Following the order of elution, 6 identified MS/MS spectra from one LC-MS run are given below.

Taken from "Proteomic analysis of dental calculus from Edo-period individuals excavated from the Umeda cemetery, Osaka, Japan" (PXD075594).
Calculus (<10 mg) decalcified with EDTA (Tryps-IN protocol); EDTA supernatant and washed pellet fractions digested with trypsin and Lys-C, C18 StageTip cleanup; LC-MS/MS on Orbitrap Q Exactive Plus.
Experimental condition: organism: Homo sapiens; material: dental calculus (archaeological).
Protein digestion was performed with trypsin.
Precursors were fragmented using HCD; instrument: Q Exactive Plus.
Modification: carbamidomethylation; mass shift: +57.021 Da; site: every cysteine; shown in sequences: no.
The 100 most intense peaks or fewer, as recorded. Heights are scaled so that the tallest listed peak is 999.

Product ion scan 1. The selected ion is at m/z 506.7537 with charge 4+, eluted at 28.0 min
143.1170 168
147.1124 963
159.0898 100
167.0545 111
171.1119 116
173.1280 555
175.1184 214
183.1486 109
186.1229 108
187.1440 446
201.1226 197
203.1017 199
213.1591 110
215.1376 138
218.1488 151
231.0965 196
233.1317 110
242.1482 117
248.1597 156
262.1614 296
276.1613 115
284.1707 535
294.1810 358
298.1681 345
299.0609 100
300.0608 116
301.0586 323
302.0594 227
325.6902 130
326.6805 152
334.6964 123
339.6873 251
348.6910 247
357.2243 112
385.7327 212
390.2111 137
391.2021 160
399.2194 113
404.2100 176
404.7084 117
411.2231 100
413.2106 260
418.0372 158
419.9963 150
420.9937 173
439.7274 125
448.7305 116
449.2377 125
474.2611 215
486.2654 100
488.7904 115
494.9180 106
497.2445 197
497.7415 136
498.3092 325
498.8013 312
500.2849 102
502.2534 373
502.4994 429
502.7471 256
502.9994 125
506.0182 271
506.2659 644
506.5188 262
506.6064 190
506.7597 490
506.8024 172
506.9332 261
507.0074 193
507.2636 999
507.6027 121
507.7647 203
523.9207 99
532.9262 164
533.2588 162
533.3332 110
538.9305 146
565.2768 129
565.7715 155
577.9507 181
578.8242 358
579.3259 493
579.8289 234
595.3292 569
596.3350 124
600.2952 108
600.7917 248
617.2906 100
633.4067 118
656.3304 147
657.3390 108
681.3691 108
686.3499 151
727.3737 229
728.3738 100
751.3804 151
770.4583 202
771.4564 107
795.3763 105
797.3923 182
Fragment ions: 147.1124 [y1 +K] | 248.1597 [y2 +T] | 411.2231 [y3 +Y] | 681.3691 [y5 +RN] | 600.2952 [y10^2] | 201.1226 [b2 +TV] | 357.2243 [b3 +R] | 595.3292 [b5 +TH] | 298.1681 [b5^2] | 348.6910 [b6^2 +T] | 413.2106 [b7^2 +E] | 448.7305 [b8^2 +A] | 339.6873 [b6-18^2] | 404.2100 [b7-18^2] | 439.7274 [b8-18^2] | 497.2445 [b9-18^2] | 173.1280 [a2] | 502.2534 [precursor-18^4] | 502.4994 [precursor-17^4] | 404.7084 [b7-18^2 M+1] | 497.7415 [b9-18^2 M+1] | 502.7471 [precursor-17^4 M+1] | 502.9994 [precursor-17^4 M+2] | 596.3350 [b5 M+1]
Assignment: TVRTHTEADGQFRNYTK
Certainty: 0.99
Next best: -
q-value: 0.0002

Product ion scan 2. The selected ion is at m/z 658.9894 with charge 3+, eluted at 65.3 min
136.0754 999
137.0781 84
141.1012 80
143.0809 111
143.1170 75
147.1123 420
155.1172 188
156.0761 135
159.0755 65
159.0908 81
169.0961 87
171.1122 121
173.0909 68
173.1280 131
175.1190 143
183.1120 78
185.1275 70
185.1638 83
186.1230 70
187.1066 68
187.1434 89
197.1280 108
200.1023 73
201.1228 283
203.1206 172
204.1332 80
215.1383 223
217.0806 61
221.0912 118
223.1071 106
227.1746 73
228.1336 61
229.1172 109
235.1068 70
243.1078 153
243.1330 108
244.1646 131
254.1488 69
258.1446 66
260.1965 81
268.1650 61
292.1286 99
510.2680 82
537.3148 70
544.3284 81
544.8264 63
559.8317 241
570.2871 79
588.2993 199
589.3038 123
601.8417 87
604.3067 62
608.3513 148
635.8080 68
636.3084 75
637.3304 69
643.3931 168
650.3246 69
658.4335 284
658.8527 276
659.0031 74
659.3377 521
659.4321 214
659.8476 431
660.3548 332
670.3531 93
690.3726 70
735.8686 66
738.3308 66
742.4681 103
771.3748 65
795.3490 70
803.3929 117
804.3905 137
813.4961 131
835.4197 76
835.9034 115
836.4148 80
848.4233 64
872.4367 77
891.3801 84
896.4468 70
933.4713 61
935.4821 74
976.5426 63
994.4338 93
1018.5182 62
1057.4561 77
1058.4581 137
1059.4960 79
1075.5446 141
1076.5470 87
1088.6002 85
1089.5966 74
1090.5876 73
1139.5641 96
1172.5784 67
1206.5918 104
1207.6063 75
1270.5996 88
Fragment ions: 147.1123 [y1 +K] | 537.3148 [y4 +YRA] | 608.3513 [y5 +A] | 1139.5641 [y10] | 570.2871 [y10^2] | 1270.5996 [y11 +M] | 635.8080 [y11^2] | 735.8686 [y13^2 +SI] | 771.3748 [y14^2 +A] | 835.4197 [y16^2 +GA] | 143.0809 [b2 +AA] | 201.1228 [y2-17] | 200.1023 [int(GAA)] | 292.1286 [int(AYG)] | 136.0754 [immonium Y] | 137.0781 [immonium Y M+1] | 636.3084 [y11^2 M+1]
Assignment: AAYGAASIMGM[+15.9949]NNVAYRAK
Certainty: 0.99
Next best: -
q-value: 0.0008

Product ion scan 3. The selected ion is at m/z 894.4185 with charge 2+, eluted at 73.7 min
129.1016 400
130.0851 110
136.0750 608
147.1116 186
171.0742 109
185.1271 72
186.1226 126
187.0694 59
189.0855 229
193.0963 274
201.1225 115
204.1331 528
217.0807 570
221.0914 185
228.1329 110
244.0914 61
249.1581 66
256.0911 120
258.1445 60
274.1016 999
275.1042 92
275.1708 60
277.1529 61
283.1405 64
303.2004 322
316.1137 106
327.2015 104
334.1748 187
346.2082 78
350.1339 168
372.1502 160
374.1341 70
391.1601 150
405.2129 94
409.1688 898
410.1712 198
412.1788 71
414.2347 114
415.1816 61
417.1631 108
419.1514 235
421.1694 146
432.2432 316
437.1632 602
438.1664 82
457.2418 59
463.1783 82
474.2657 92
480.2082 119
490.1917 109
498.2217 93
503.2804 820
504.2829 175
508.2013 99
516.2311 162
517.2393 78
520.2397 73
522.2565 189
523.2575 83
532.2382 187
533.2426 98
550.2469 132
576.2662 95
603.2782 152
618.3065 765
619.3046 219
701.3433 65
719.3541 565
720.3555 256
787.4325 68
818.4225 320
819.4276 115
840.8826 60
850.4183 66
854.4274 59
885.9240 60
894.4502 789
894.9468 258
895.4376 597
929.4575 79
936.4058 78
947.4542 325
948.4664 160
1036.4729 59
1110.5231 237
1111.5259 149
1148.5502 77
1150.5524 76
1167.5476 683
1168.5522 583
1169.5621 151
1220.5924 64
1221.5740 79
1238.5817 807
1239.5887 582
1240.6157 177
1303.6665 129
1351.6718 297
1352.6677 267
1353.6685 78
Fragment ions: 147.1116 [y1 +K] | 204.1331 [y2 +G] | 303.2004 [y3 +V] | 432.2432 [y4 +E] | 503.2804 [y5 +A] | 618.3065 [y6 +D] | 719.3541 [y7 +T] | 818.4225 [y8 +V] | 947.4542 [y9 +E] | 1110.5231 [y10 +Y] | 1167.5476 [y11 +G] | 1238.5817 [y12 +A] | 1351.6718 [y13 +I] | 217.0807 [b2 +SE] | 274.1016 [b3 +G] | 437.1632 [b4 +Y] | 550.2469 [b5 +I] | 129.1016 [y1-18] | 130.0851 [y1-17] | 186.1226 [y2-18] | 414.2347 [y4-18] | 701.3433 [y7-18] | 929.4575 [y9-18] | 256.0911 [b3-18] | 419.1514 [b4-18] | 532.2382 [b5-18] | 603.2782 [b6-18] | 189.0855 [a2] | 409.1688 [a4] | 522.2565 [a5] | 185.1271 [int(IA)] | 187.0694 [int(EG)] | 193.0963 [int(GY-28)] | 201.1225 [int(VT)] | 221.0914 [int(GY)] | 249.1581 [int(YI-28)] | 277.1529 [int(YI)] | 316.1137 [int(DAE)] | 334.1748 [int(GYI)] | 350.1339 [int(EGY)] | 405.2129 [int(GYIA)] | 415.1816 [int(DAEV)] | 421.1694 [int(AGYE)] | 136.0750 [immonium Y] | 275.1042 [b3 M+1] | 410.1712 [a4 M+1] | 438.1664 [b4 M+1] | 504.2829 [y5 M+1] | 523.2575 [a5 M+1] | 533.2426 [b5-18 M+1] | 619.3046 [y6 M+1] | 720.3555 [y7 M+1] | 819.4276 [y8 M+1] | 1111.5259 [y10 M+1] | 1168.5522 [y11 M+1] | 1169.5621 [y11 M+2] | 1239.5887 [y12 M+1] | 1352.6677 [y13 M+1] | 1353.6685 [y13 M+2]
Assignment: SEGYIAGYEVTDAEVGK
Certainty: 0.99
Next best: -
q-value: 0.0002

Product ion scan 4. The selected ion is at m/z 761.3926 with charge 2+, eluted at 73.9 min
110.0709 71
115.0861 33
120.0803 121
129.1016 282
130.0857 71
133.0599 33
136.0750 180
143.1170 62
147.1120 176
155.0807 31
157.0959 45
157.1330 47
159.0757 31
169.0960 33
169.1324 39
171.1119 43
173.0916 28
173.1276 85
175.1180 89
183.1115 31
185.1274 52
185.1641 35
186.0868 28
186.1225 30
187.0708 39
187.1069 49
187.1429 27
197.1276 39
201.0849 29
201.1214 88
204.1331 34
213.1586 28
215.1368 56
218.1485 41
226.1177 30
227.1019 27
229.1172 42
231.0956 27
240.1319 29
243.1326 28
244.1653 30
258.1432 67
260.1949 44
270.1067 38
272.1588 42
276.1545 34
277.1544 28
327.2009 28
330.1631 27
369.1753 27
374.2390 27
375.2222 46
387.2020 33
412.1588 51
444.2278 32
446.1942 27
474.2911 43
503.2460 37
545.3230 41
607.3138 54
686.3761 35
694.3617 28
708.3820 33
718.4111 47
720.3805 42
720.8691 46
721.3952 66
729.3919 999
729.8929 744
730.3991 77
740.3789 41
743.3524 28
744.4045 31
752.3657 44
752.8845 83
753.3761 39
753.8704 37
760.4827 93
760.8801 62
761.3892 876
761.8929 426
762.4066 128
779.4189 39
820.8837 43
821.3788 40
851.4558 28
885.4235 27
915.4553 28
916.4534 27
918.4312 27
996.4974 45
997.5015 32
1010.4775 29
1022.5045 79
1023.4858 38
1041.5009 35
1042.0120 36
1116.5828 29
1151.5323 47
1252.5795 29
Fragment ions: 147.1120 [y1 +K] | 276.1545 [y2 +E] | 375.2222 [y3 +V] | 474.2911 [y4 +V] | 545.3230 [y5 +A] | 708.3820 [y6 +Y] | 779.4189 [y7 +A] | 1022.5045 [y9 +DQ] | 1151.5323 [y10 +E] | 1252.5795 [y11 +T] | 157.0959 [b2 +VG] | 743.3524 [b7] | 130.0857 [y1-17] | 258.1432 [y2-18] | 503.2460 [y9-17^2] | 129.1016 [a2] | 752.8845 [precursor-17^2] | 761.3892 [precursor^2] | 272.1588 [int(GLT)] | 136.0750 [immonium Y] | 761.8929 [precursor^2 M+1]
Assignment: VGLTEDQAYAVVEK
Certainty: 0.99
Next best: -
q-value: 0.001

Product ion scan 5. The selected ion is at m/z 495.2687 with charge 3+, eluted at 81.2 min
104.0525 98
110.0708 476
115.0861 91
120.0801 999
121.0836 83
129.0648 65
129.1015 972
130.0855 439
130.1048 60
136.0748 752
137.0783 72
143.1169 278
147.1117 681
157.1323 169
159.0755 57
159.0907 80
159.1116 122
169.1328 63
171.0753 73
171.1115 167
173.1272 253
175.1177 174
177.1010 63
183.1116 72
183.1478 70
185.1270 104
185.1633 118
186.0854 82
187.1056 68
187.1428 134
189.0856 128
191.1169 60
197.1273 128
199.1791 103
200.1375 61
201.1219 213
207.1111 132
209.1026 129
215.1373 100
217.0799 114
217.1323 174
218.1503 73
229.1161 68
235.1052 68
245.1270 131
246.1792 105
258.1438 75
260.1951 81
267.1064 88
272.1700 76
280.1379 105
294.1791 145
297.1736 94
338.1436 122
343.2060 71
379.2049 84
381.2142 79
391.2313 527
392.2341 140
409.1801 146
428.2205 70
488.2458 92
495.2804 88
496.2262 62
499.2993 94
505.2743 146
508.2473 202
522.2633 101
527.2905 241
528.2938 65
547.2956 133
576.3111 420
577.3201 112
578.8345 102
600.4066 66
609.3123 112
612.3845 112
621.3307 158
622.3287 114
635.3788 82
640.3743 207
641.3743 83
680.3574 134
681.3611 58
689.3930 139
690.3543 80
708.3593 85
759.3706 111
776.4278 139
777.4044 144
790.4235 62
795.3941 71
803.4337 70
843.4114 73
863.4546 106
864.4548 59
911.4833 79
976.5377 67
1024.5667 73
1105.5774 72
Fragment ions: 147.1117 [y1 +K] | 294.1791 [y2 +F] | 391.2313 [y3 +P] | 505.2743 [y4 +N] | 576.3111 [y5 +A] | 689.3930 [y6 +L] | 776.4278 [y7 +S] | 863.4546 [y8 +S] | 976.5377 [y9 +L] | 1105.5774 [y10 +E] | 171.1115 [b2 +VA] | 379.2049 [b4 +AH] | 508.2473 [b5 +E] | 621.3307 [b6 +L] | 708.3593 [b7 +S] | 795.3941 [b8 +S] | 129.1015 [y1-18] | 130.0855 [y1-17] | 488.2458 [y4-17] | 690.3543 [b7-18] | 143.1169 [a2] | 157.1323 [int(LA-28)] | 173.1272 [int(LS-28)] | 183.1116 [int(LS-18)] | 185.1270 [int(LA)] | 186.0854 [int(AN)] | 201.1219 [int(LS)] | 209.1026 [int(AH)] | 217.1323 [int(PF-28)] | 245.1270 [int(PF)] | 267.1064 [int(HE)] | 280.1379 [int(AAH)] | 338.1436 [int(AHE)] | 409.1801 [int(AAHE)] | 110.0708 [immonium H] | 120.0801 [immonium F] | 121.0836 [immonium F M+1] | 130.1048 [y1-18 M+1] | 392.2341 [y3 M+1] | 622.3287 [b6 M+1] | 864.4548 [y8 M+1]
Assignment: VAAHELSSLANPFK
Certainty: 0.99
Next best: -
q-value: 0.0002

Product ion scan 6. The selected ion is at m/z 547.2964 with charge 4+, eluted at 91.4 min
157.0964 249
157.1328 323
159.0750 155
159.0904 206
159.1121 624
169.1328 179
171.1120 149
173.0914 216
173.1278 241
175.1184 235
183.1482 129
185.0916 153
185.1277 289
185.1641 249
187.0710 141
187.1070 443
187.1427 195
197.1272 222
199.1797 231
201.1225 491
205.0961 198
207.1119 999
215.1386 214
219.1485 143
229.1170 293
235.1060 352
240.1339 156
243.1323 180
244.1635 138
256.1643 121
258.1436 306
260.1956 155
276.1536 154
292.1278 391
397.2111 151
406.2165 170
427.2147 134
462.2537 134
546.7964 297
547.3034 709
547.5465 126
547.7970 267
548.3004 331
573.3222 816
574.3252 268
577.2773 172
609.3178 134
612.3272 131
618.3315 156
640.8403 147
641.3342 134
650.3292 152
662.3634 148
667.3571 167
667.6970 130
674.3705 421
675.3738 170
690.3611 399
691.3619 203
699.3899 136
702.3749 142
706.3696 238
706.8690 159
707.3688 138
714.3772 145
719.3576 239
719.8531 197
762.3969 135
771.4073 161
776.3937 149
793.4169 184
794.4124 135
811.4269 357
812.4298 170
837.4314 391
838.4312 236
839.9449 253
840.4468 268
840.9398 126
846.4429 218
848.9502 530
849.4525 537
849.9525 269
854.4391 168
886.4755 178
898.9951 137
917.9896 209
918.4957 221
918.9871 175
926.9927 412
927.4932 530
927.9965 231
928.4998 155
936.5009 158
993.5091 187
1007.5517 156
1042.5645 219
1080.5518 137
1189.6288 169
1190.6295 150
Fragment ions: 276.1536 [y2 +EK] | 573.3222 [y5 +PSI] | 674.3705 [y6 +T] | 811.4269 [y7 +H] | 406.2165 [y7^2] | 1007.5517 [y9 +PV] | 848.9502 [y15^2] | 926.9927 [y17^2 +GV] | 618.3315 [y17^3] | 667.3571 [y18^3 +F] | 187.1070 [b2 +VS] | 258.1436 [y2-18] | 793.4169 [y7-18] | 397.2111 [y7-18^2] | 762.3969 [y13-17^2] | 839.9449 [y15-18^2] | 917.9896 [y17-18^2] | 159.1121 [a2] | 256.1643 [int(VGV)] | 292.1278 [int(SFG)] | 427.2147 [int(PSIE)] | 574.3252 [y5 M+1] | 667.6970 [y18^3 M+1] | 675.3738 [y6 M+1] | 812.4298 [y7 M+1] | 840.4468 [y15-18^2 M+1] | 849.4525 [y15^2 M+1] | 849.9525 [y15^2 M+2] | 918.4957 [y17-18^2 M+1] | 927.4932 [y17^2 M+1] | 927.9965 [y17^2 M+2] | 928.4998 [y17^2 M+3]
Assignment: VSFGVGVERTFPVHTPSIEK
Certainty: 0.99
Next best: -
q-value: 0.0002